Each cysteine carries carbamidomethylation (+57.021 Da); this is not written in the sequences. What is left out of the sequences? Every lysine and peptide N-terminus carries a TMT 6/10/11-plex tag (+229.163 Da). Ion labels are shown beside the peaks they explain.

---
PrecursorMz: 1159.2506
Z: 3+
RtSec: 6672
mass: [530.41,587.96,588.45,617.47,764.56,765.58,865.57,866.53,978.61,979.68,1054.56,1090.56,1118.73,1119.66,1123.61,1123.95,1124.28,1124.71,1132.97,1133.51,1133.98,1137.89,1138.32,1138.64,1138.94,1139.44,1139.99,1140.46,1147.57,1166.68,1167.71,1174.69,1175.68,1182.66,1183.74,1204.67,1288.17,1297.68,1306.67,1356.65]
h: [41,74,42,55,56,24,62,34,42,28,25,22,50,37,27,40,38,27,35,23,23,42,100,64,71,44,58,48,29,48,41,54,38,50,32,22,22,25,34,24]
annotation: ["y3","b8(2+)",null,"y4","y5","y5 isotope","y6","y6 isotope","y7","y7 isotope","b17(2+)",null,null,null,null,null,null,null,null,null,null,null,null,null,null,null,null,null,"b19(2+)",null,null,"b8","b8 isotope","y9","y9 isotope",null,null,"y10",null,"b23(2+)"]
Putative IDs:
1. YRLPSNVDQSALSCSLSADGM(+15.99)LTFSGPK (confidence 0.90)
Modifications: oxidation on M21 | Formula: C144[13C]8H245N37[15N]2O49S2 | Calculated mass: 3474.7529 Da | Bond coverage: 9 of 27 | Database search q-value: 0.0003 | Taxon: Bos taurus | Observed mass: 3474.730 Da

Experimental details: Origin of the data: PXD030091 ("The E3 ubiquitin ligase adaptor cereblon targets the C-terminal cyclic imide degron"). Organisms in this study: Homo sapiens and Bos taurus. Sample details: material: eye lens; extract: tryptic peptides, high-pH reversed-phase fraction; fraction: 4. The digestion used trypsin. Spectra from Orbitrap Fusion Lumos, fragmentation method CID. The fragment scans are low resolution (about ±0.5 m/z).